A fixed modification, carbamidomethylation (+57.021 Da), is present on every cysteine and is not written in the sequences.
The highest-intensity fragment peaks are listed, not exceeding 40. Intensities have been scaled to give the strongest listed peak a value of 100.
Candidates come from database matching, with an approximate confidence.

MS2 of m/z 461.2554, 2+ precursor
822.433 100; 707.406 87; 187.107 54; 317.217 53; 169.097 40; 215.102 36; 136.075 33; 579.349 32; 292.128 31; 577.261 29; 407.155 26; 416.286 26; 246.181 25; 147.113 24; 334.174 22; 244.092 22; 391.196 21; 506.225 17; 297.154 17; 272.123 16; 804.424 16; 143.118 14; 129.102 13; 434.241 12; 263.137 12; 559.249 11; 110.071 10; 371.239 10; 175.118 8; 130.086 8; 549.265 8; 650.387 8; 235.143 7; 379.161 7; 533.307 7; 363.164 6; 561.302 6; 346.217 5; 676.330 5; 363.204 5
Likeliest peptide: VDGAYVAVK
Match probability: 99%
Modified residues: none; Elemental formula: C42H68N10O13; Calculated monoisotopic mass: 920.4967 Da; Precursor error: -0.5 ppm; Explained intensity: 78%; Bond coverage: 8 of 8; Neutral mass: 920.496 Da
Labelled peaks:
822.433 100 y8; 707.406 87 y7; 187.107 54 a2; 317.217 53 y3; 169.097 40 ?; 215.102 36 b2; 136.075 33 immonium Y; 579.349 32 y5; 292.128 31 internal GAY; 577.261 29 ?; 407.155 26 internal DGAY; 416.286 26 y4; 246.181 25 y2; 147.113 24 y1; 334.174 22 internal AYV; 244.092 22 internal DGA; 391.196 21 internal GAYV; 506.225 17 b5; 297.154 17 ?; 272.123 16 b3; 804.424 16 y8-18; 143.118 14 ?; 129.102 13 y1-18; 434.241 12 ?; 263.137 12 internal YV; 559.249 11 ?; 110.071 10 ?; 371.239 10 ?; 175.118 8 ?; 130.086 8 y1-17; 549.265 8 ?; 650.387 8 y6; 235.143 7 internal YV-28; 379.161 7 ?; 533.307 7 ?; 363.164 6 ?; 561.302 6 ?; 346.217 5 ?; 676.330 5 b7; 363.204 5 ?

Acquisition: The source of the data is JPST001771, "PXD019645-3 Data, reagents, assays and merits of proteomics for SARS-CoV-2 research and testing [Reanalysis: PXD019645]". Peptides were generated by digestion with trypsin. Mass spectrometer: Orbitrap Fusion Lumos.